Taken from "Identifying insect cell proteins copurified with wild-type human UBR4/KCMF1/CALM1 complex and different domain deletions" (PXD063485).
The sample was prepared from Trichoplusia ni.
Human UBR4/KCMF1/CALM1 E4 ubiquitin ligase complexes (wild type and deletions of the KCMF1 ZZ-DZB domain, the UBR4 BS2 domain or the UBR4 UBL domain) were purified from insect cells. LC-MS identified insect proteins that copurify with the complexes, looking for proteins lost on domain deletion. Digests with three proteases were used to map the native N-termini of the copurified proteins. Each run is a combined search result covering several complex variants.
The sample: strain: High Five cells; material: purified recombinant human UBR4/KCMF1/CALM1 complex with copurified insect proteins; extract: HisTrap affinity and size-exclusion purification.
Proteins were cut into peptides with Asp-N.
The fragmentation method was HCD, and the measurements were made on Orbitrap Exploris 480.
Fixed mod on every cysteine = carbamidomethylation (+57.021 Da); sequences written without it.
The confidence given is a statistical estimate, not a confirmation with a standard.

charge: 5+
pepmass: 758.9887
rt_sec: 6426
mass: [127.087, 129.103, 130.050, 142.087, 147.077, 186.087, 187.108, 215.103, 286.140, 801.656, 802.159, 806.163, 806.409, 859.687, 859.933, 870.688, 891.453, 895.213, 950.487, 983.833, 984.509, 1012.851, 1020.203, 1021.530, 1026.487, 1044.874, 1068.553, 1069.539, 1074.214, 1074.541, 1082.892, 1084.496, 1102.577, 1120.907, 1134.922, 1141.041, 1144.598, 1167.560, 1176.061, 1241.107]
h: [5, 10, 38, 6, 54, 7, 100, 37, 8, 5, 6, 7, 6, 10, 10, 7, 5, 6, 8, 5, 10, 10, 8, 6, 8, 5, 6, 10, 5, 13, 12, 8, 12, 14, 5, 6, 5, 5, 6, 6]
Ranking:
  DVANSTAALVKEIKALDTDYSEANRARCAAATGPLQ, 60%
  other, 40%
Measured neutral mass: 3789.907 Da
Peak annotations: y1-NH3 = 130.050; y1 = 147.077; int(AN) = 186.087; a2 = 187.108; b2 = 215.103; b3 = 286.140; y26³⁺ = 950.487; y19²⁺ = 1026.487; y29³⁺ = 1044.874; y30³⁺ = 1068.553; y22-NH3²⁺ = 1167.560; y22²⁺ = 1176.061